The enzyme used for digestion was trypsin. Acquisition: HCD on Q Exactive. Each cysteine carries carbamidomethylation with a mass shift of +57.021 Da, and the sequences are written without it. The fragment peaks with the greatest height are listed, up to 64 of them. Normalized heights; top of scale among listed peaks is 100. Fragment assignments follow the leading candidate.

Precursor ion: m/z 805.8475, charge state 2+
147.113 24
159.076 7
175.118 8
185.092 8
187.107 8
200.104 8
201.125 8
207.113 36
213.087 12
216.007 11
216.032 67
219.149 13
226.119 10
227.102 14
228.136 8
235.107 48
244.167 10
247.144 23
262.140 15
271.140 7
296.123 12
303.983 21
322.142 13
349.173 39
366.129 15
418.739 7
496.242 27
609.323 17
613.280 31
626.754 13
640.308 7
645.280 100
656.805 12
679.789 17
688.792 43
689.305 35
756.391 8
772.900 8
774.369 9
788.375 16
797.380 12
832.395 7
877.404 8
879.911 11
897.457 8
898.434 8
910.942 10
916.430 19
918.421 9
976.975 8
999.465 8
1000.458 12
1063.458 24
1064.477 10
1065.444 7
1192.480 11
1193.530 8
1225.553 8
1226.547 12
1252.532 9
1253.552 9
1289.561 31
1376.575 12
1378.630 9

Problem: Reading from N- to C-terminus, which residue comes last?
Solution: Lysine (K)

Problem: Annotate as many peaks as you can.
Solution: y1 at 147.113 | internal-AS at 159.076 | internal-SP at 185.092 | a2 at 207.113 | internal-PE at 227.102 | b2 at 235.107 | y2 at 262.140 | b3 at 322.142 | y3 at 349.173 | y4 at 496.242 | y5 at 609.323 | y10-CH4SO^2+ at 613.280 | y10^2+ at 645.280 | y11-H2O^2+ at 679.789 | y11^2+ at 688.792 | y6 at 756.391 | y7 at 916.430 | y8-CH4SO at 999.465 | y8 at 1063.458 | y9 at 1192.480 | y10-CH4SO at 1225.553 | y10-CH4SO isotope at 1226.547 | y10 at 1289.561 | y11 at 1376.575

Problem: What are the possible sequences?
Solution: YASPEM[Oxidation]CFLFSDK [very strong, 99%]

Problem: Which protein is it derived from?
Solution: Adenylosuccinate lyase (ADSL, A3KN12), residues 27 to 39.